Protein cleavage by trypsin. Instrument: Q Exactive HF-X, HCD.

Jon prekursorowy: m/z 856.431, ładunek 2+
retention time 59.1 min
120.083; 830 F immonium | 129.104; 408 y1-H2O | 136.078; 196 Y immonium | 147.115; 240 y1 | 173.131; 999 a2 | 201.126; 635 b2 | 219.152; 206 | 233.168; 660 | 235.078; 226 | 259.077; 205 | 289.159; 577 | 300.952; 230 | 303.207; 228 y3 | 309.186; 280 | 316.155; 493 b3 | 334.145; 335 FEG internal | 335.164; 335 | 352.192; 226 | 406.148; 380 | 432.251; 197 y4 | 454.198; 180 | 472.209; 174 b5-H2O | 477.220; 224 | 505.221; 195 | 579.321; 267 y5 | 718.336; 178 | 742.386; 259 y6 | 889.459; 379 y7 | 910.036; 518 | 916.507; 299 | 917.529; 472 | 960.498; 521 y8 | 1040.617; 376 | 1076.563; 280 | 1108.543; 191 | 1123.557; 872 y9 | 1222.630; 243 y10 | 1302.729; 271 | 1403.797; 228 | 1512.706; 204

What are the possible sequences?
SLDSSVYAFYFEGVK 0.99

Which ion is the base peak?
The signal at m/z 173.131 corresponds to a2, namely the first 2 residues (SL), charge 1+, minus CO.